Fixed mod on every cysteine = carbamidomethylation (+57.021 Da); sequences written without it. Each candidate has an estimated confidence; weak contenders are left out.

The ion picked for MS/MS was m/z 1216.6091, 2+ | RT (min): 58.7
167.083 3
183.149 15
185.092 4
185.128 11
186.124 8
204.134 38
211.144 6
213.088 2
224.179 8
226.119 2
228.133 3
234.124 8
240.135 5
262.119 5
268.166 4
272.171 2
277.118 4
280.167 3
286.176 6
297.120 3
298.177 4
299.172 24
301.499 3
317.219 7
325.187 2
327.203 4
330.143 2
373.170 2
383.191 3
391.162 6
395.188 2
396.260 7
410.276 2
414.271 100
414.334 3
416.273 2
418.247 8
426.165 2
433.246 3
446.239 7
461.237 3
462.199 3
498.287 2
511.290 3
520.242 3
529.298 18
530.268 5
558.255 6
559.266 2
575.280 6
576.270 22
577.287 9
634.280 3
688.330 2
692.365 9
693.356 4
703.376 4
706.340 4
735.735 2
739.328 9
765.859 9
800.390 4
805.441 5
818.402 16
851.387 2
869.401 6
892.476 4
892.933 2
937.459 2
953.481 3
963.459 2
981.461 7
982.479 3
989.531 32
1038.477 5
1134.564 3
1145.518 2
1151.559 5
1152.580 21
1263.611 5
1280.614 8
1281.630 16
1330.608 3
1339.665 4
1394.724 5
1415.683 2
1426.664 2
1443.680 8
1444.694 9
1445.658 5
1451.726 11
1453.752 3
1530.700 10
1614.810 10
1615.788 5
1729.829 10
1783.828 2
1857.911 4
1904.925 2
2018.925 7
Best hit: ALNFEKDYGIEYPSLYDPIGK
ID confidence: 70%
Next best: AINFEKDYGIEYPSLYDPIGK [25%]
The I/L forms fit the peaks equally well.
Identified fragments, taking the likeliest candidate: 414.271 -> y(4), 204.134 -> y(2), 989.531 -> y(9), 299.172 -> b(3), 1152.580 -> y(10), 529.298 -> y(5), 1281.630 -> y(11), 818.402 -> b(7), 183.149 -> PI-CO internal, 1451.726 -> y(13), 185.128 -> b(2), 1614.810 -> y(14), 1729.829 -> y(15), 1444.694 -> b(12) isotope, 692.365 -> y(6), 418.247 -> a(4), 1443.680 -> b(12), 1280.614 -> b(11), 186.124 -> y(2)-H2O, 234.124 -> NF-CO internal, 981.461 -> b(8), 317.219 -> y(3), 2018.925 -> b(17), 396.260 -> y(4)-H2O, 446.239 -> b(4), 391.162 -> NFE internal, 575.280 -> b(5), 558.255 -> b(5)-NH3, 211.144 -> PI internal, 805.441 -> y(7), 262.119 -> NF internal, 1263.611 -> b(11)-NH3, 1038.477 -> b(9), 1151.559 -> b(10), 1394.724 -> y(12), 298.177 -> PSL internal, 703.376 -> b(6), 800.390 -> b(7)-H2O, 268.166 -> PIG internal, 185.092 -> PS internal, 892.476 -> y(8), 277.118 -> FE internal, 1857.911 -> y(16), 383.191 -> DPIG internal, 1134.564 -> b(10)-NH3, 280.167 -> PSL-H2O internal, 511.290 -> y(5)-H2O, 520.242 -> FEKD internal, 461.237 -> YPSL internal, 167.083 -> PS-H2O internal, 228.133 -> LN internal, 1415.683 -> a(12), 1426.664 -> b(12)-NH3, 963.459 -> b(8)-H2O, 373.170 -> EKD internal, 213.088 -> DP internal

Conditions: The biological source of the sample is Streptomyces peucetius subsp. caesius. Protease used: trypsin. Instrument used: Q Exactive HF. Fragmentation used: HCD.